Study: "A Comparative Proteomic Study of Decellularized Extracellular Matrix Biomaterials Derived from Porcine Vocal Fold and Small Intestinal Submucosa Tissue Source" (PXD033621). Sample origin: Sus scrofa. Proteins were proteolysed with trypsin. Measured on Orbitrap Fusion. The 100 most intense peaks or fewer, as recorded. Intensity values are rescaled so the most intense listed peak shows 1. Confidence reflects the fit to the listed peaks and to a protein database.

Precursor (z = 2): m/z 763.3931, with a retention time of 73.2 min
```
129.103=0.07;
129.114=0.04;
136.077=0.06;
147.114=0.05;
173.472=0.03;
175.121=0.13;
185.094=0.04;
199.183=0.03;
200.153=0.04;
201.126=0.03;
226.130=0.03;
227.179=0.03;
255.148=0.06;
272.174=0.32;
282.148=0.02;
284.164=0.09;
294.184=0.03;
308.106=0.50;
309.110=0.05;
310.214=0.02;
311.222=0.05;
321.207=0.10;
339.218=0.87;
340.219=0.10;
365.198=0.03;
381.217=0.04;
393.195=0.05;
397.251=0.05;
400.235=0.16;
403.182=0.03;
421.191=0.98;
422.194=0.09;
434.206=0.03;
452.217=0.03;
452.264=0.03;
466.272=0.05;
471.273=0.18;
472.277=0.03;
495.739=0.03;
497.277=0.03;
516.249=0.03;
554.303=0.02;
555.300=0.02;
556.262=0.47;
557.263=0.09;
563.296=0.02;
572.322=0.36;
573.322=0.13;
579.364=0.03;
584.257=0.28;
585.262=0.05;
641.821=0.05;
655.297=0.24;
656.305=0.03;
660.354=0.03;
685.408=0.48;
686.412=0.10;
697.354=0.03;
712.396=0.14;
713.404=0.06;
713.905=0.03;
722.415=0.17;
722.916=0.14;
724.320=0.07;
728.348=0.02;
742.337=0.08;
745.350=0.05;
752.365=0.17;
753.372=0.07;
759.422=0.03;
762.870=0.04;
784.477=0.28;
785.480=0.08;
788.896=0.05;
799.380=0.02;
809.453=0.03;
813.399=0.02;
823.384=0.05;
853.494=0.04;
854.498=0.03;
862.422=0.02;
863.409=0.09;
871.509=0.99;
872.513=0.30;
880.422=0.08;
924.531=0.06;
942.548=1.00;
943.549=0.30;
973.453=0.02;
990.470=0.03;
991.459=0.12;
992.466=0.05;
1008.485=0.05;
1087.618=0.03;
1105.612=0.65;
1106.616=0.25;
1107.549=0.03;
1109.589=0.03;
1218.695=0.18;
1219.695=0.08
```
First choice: RC[Trioxidation]LYASVLTAQPR (0.85)
Formula: C64H108N20O21S | Calculated monoisotopic mass: 1524.7719 Da | Precursor error: -0.1 ppm | Bonds covered: 11 of 12 | Order not fixed by the main ion series: R1-C2
Fragment ions: 129.114 = a1, 136.077 = imm(Y), 175.121 = y1, 255.148 = y2-NH3, 272.174 = y2, 308.106 = b2, 309.110 = b2 13C, 393.195 = a3, 400.235 = y3, 403.182 = b3-H2O, 421.191 = b3, 422.194 = b3 13C, 471.273 = y4, 472.277 = y4 13C, 555.300 = y5-NH3, 556.262 = a4, 557.263 = a4 13C, 572.322 = y5, 573.322 = y5 13C, 584.257 = b4, 585.262 = b4 13C, 655.297 = b5, 656.305 = b5 13C, 685.408 = y6, 686.412 = y6 13C, 724.320 = b6-H2O, 784.477 = y7, 785.480 = y7 13C, 823.384 = b7-H2O, 853.494 = y8-H2O, 854.498 = y8-H2O 13C, 871.509 = y8, 872.513 = y8 13C, 924.531 = y9-H2O, 942.548 = y9, 943.549 = y9 13C, 1105.612 = y10, 1106.616 = y10 13C, 1218.695 = y11, 1219.695 = y11 13C